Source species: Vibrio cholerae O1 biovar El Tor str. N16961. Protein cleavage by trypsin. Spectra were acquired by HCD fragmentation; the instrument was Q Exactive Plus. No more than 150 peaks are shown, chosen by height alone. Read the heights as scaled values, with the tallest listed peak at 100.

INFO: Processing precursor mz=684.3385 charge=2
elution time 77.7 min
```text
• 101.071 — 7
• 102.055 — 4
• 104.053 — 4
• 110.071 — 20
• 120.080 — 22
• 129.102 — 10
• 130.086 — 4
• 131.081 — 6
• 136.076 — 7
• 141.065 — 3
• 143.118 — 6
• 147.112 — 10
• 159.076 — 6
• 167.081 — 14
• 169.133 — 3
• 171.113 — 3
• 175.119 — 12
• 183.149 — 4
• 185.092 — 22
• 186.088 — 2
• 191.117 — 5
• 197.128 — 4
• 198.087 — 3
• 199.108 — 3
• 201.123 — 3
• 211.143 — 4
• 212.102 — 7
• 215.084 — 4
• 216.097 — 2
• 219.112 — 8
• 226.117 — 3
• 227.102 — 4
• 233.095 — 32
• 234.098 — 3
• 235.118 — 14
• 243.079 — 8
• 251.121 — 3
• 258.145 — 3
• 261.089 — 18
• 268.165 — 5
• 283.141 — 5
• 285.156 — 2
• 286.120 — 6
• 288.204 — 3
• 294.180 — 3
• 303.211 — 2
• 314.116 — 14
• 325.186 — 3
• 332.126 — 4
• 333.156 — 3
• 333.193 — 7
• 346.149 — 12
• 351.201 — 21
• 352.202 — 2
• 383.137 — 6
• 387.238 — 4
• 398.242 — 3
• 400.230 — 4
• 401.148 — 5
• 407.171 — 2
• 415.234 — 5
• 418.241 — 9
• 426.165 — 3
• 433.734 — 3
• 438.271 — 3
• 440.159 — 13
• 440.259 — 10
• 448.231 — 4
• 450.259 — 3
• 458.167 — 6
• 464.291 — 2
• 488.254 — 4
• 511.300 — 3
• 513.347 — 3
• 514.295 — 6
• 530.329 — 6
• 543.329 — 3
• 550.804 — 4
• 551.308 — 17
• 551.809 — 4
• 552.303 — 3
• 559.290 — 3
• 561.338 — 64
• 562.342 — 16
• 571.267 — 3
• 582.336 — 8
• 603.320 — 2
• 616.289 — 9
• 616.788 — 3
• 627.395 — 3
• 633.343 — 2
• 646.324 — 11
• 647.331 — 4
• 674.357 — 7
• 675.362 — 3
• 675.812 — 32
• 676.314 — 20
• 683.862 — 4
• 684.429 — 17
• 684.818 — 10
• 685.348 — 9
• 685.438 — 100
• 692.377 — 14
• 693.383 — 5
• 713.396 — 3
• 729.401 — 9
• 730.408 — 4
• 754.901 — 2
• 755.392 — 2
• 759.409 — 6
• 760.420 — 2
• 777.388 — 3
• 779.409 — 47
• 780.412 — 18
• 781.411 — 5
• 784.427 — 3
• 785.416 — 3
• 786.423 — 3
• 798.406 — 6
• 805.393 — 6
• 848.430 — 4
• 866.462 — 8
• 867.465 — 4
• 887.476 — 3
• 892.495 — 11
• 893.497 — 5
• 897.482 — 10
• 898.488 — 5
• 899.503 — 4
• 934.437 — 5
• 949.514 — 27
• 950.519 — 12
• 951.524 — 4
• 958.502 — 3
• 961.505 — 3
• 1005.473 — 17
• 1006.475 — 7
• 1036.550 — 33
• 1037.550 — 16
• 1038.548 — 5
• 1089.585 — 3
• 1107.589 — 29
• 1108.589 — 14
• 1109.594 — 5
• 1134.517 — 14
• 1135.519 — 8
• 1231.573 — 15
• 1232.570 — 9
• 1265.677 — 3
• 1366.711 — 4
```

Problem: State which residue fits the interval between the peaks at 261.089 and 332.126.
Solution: With a residue mass of 71.037, alanine (A) matches the gap of 71.037.

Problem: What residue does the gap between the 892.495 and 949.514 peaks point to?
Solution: The separation is 57.019, consistent with glycine (G) at residue mass 57.021.

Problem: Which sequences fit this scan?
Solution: EMASGLSMPIGFK
Reliability: high

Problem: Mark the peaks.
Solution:
102.055,a1
104.053,Imm-M
120.080,Imm-F
129.102,y1-H2O
130.086,y1-NH3
131.081,int(AS-CO)
141.065,int(AS-H2O)
143.118,int(GL-CO)
147.112,y1
159.076,int(AS)
171.113,int(GL)
183.149,int(PI-CO)
198.087,int(ASG-H2O)
201.123,int(LS)
211.143,int(PI)
216.097,int(ASG)
233.095,a2
234.098,a2+i
243.079,b2-H2O
258.145,int(SGL)
261.089,b2
268.165,int(PIG)
294.180,y2
314.116,b3-H2O
332.126,b3
333.193,y3-H2O
351.201,y3
352.202,y3+i
401.148,b4-H2O
415.234,int(PIGF)
458.167,b5-H2O
561.338,y5
562.342,y5+i
692.377,y6
693.383,y6+i
779.409,y7
780.412,y7+i
781.411,y7+2i
892.495,y8
893.497,y8+i
949.514,y9
950.519,y9+i
951.524,y9+2i
1036.550,y10
1037.550,y10+i
1038.548,y10+2i
1107.589,y11
1108.589,y11+i
1109.594,y11+2i

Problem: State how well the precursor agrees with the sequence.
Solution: theoretical_mz=684.3385; error=0.0 ppm.

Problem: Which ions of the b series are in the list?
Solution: b2 and b3.

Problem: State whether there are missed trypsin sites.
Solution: No site was missed.

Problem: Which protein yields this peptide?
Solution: Phospho-2-dehydro-3-deoxyheptonate aldolase (VC_0695, Q9KU34), residues 175 to 187.